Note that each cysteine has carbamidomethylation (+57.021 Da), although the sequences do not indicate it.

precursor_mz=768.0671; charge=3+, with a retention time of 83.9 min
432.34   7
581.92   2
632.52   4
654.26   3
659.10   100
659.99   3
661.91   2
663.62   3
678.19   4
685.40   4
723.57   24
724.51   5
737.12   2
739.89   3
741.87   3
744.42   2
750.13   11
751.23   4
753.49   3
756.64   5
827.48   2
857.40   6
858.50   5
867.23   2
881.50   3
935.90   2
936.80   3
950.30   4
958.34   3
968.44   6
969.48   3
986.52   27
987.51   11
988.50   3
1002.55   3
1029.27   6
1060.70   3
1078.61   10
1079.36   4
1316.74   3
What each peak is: y11++ at 659.10, b8 at 986.52, y12++ at 723.57, b8 iso1 at 987.51, b18++ at 1078.61, y3 at 432.34, y5 at 632.52, y11 at 1316.74, y8 at 1002.55, y9++ at 581.92
Top candidate: LLCE(me)TLLEPGCQLESLWVK (0.35)

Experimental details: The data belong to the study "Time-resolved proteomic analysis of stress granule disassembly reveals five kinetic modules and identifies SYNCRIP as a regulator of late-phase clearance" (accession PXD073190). Sample from Homo sapiens. The sample: strain: HEK293T; material: stress granule cores (cells); genotype: Halo-FLAG-G3BP1 expression; treatment: sodium arsenite stress then recovery, VL1 UV crosslinking; dose: 300 µM arsenite, 30 min; extract: anti-FLAG immunoprecipitation of G3BP1-proximal proteins. Peptides were generated by digestion with trypsin. Recorded with CID fragmentation (instrument: LTQ Orbitrap). Fragment masses are of low resolution, good to about 0.5 m/z.